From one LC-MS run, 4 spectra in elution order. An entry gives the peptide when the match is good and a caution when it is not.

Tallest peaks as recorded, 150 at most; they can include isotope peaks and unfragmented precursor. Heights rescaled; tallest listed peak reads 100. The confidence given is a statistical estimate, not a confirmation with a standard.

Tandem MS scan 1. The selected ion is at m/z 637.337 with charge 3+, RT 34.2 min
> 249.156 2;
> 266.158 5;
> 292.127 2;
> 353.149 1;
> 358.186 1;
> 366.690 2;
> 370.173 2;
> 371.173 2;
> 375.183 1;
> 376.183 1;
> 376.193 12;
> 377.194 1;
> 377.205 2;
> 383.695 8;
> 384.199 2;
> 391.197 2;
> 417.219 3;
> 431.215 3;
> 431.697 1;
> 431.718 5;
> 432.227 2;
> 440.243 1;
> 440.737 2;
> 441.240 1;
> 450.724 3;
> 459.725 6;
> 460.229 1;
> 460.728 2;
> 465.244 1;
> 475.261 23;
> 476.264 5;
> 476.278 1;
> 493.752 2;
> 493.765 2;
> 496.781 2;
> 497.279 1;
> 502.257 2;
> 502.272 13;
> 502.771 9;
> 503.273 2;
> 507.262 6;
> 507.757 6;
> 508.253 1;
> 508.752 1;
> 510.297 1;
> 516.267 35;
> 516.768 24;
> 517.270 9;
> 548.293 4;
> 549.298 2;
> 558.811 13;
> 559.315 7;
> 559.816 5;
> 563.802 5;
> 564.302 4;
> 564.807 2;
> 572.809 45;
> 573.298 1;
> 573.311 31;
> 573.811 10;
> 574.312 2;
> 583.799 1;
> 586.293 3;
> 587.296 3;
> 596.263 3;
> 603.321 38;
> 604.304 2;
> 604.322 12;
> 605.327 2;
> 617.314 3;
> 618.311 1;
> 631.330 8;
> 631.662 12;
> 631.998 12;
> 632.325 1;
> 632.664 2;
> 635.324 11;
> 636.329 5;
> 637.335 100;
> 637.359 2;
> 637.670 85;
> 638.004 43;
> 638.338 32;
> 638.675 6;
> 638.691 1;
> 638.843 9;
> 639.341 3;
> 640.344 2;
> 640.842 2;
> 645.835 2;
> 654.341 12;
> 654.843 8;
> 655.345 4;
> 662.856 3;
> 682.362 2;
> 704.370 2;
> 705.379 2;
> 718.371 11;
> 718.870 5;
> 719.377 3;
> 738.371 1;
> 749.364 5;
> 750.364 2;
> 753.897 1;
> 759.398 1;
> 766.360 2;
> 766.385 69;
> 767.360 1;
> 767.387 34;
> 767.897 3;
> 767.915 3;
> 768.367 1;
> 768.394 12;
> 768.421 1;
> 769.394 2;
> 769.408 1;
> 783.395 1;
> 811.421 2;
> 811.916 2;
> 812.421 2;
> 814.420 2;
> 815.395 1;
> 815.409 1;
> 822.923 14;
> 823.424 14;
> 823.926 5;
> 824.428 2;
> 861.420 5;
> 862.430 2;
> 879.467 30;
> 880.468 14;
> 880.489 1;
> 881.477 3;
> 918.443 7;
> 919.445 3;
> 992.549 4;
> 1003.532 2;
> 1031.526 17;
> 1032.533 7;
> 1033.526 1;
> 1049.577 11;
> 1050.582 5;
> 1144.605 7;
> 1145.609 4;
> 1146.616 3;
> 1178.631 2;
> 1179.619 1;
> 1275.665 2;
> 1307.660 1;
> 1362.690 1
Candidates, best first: unassigned

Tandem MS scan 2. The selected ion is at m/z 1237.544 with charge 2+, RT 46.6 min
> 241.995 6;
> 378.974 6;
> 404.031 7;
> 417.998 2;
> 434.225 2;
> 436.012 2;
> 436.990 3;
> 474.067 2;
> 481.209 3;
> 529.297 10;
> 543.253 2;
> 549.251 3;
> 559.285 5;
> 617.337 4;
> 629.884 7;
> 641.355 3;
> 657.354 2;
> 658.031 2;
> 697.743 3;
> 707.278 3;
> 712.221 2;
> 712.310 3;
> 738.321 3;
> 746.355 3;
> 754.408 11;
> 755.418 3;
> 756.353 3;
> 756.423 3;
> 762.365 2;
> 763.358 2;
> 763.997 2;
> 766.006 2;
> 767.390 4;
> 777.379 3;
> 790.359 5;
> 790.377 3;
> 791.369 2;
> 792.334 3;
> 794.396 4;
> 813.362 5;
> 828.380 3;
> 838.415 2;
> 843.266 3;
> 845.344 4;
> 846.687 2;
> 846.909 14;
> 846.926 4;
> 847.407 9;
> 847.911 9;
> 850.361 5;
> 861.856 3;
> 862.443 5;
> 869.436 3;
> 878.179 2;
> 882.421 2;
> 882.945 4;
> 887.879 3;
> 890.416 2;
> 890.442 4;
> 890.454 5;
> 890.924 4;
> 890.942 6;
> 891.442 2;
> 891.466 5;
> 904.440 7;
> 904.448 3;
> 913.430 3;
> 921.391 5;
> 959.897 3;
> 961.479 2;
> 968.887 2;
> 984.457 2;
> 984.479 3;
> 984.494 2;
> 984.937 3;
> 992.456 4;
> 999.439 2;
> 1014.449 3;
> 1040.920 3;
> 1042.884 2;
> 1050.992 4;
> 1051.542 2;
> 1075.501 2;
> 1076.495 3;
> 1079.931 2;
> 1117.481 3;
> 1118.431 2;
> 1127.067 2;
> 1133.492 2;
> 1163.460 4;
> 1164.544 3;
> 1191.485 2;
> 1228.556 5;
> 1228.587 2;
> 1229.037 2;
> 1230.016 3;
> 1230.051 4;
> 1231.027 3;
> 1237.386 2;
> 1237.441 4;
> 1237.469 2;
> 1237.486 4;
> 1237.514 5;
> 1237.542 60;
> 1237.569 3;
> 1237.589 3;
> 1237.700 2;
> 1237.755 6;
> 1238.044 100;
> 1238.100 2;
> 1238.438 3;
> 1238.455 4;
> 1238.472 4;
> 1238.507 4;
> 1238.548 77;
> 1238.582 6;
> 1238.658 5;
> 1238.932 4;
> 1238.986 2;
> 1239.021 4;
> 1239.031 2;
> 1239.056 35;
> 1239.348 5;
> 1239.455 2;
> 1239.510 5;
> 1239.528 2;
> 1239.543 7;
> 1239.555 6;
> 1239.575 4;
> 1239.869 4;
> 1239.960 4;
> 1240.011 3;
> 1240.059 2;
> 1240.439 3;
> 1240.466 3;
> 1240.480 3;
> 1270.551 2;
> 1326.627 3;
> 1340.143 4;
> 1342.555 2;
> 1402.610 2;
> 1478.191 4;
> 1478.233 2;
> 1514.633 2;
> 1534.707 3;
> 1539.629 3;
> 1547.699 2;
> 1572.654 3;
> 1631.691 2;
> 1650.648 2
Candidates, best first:
1. IFDDIGELGN(deam)GDNEDDPQPDAVK, probability 0.60
2. IFDDIGELGNGDN(deam)EDDPQPDAVK, probability 0.05
Peak identities (best match):
529.297,y5
657.354,y6
754.408,y7
762.365,a7
790.359,b7
791.369,b7 13C
869.436,y8
984.457,y9
992.456,y19 2+
1075.501,b10
1228.556,prec-H2O 2+
1229.037,prec-NH3 2+
1237.542,prec 2+
1342.555,y12
1514.633,y14

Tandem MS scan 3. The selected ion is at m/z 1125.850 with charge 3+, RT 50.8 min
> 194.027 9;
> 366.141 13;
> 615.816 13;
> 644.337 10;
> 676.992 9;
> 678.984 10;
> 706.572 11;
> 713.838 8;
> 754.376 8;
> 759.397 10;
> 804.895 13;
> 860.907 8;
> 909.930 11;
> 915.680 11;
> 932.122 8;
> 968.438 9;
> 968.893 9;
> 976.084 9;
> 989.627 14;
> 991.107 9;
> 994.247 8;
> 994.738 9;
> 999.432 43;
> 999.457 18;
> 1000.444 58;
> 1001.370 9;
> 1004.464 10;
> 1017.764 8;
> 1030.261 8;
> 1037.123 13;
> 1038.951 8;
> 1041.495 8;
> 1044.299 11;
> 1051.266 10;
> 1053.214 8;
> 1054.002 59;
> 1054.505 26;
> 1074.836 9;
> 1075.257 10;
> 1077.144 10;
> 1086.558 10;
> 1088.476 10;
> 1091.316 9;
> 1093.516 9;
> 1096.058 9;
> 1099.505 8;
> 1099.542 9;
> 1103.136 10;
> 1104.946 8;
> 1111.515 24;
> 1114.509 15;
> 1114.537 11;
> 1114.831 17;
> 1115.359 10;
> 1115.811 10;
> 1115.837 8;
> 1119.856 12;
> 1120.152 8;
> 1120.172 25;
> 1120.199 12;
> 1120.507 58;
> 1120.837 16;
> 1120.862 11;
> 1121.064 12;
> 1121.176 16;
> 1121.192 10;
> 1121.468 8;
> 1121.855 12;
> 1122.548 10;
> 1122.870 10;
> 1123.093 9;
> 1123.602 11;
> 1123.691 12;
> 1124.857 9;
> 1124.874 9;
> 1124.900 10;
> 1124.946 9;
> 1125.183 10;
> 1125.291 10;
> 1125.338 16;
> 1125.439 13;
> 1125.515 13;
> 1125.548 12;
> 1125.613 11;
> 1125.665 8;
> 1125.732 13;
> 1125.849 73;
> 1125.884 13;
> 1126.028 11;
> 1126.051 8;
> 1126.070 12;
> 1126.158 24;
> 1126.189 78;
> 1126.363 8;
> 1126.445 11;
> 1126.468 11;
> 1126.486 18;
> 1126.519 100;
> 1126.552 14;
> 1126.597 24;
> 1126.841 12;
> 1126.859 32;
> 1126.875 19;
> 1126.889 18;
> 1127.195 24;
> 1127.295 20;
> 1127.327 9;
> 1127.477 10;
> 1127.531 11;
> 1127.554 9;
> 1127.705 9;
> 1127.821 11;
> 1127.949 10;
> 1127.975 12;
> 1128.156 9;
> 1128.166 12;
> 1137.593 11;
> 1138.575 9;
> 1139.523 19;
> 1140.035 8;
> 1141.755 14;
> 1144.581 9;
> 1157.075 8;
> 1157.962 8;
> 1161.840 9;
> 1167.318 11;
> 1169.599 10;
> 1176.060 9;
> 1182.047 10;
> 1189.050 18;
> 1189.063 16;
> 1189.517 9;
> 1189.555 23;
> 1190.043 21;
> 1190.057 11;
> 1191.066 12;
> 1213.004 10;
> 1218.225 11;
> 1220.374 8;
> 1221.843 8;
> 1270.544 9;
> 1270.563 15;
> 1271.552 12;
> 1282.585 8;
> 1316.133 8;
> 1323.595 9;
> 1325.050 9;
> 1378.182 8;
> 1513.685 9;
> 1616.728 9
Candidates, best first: not identified

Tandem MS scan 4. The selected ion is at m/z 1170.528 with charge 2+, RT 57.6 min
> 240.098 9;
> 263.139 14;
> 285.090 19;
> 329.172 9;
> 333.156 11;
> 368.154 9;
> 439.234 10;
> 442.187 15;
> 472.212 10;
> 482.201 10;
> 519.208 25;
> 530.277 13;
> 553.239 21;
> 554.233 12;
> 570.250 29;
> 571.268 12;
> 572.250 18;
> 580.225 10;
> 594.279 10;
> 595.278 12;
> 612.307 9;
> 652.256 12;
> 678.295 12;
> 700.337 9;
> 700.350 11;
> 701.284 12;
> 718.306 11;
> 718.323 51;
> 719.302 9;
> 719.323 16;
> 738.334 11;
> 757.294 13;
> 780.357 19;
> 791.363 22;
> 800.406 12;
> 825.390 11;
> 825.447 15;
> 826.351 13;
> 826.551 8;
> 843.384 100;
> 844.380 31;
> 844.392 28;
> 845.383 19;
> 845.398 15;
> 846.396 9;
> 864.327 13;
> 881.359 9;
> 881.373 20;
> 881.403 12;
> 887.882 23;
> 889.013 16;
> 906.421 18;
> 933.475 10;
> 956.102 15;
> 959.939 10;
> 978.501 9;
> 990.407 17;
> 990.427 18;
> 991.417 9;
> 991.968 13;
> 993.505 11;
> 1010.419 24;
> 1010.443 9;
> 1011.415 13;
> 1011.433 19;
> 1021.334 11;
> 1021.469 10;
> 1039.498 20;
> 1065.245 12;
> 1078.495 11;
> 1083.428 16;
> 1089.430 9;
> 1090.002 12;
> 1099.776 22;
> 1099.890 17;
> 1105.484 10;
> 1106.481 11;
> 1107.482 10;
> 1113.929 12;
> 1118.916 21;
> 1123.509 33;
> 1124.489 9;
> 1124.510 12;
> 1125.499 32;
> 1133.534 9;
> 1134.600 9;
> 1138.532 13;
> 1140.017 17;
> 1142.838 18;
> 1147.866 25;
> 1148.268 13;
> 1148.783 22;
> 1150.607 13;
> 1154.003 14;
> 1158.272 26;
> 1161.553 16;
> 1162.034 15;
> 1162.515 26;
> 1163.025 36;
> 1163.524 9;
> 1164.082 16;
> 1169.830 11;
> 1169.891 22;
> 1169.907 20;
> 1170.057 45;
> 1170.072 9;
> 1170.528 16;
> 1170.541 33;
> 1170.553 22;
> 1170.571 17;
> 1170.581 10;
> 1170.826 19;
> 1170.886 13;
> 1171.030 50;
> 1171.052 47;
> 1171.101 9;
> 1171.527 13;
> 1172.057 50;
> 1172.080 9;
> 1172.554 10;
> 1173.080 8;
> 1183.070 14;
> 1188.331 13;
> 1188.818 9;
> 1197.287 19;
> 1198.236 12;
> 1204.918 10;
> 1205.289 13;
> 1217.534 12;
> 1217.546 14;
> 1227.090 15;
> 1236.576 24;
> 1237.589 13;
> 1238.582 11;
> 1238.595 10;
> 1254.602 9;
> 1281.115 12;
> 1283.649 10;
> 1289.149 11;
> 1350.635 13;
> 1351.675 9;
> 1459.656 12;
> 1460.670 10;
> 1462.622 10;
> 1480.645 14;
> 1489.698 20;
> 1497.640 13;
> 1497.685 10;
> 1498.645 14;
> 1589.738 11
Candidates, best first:
1. EQQNAFYEILNM(ox)PNLNEEQ, probability 0.90
Peak identities:
240.098,b2-H2O
333.156,int(NAF)
368.154,b3-H2O
482.201,b4-H2O
519.208,y4
553.239,b5-H2O
701.284,b6-NH3
718.323,b6
719.323,b6 13C
825.390,y7-H2O
826.351,y7-NH3
843.384,y7
844.380,y7 13C
844.392,y7 13C
845.383,y7 13C2
845.398,y7 13C2
846.396,y7 13C3
881.373,b7
990.427,y8
1010.419,b8
1011.415,b8 13C
1105.484,b9-H2O
1106.481,b9-NH3
1107.482,b9-NH3 13C
1123.509,b9
1124.510,b9 13C
1138.532,prec-CH4SO 2+
1162.034,prec-NH3 2+
1170.528,prec 2+
1217.546,y10
1236.576,b10
1237.589,b10 13C
1238.582,b10 13C2
1238.595,b10 13C2
1350.635,b11
1459.656,y12
1460.670,y12 13C
1480.645,b12-NH3
1497.685,b12

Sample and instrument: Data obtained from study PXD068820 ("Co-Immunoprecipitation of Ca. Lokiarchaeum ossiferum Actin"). organism=Candidatus Lokiarchaeum ossiferum. Recorded for this sample: material: formaldehyde-crosslinked cell lysate; treatment: IgG beads (control); extract: immunoprecipitation, on-bead digest. Proteolysis was carried out with trypsin. Mass spectrometer used: timsTOF HT.